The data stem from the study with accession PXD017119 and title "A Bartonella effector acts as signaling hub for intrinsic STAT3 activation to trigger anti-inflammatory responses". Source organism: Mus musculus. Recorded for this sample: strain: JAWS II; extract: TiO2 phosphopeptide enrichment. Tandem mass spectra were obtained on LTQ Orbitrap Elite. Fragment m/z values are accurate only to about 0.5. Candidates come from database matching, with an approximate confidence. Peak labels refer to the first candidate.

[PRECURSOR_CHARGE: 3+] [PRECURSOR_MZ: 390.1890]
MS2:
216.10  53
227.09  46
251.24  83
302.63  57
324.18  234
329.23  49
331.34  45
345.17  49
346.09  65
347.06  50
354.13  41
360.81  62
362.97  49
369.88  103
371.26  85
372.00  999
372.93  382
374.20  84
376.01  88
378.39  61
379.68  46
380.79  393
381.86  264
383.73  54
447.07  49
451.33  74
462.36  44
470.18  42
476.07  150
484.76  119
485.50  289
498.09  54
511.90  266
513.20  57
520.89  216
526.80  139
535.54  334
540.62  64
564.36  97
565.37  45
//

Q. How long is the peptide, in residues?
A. A total of 8 residues.

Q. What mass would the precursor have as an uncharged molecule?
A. M = (m/z − 1.00728) × 3 = 1167.545 Da.

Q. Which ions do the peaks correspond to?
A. 470.18 (y3) | 511.90 (y7-H2O++) | 520.89 (y7++)

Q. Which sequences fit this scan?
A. KFFYLS[+79.9663]QR 85%; alternatively KFFY[+79.9663]LSQR 10%
The site of the modification is ambiguous.

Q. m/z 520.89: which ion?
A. What appears at m/z 520.89 is y7++, namely the last 7 residues (FFYLSQR), charge 2+.

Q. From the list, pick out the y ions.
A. y3 and y7.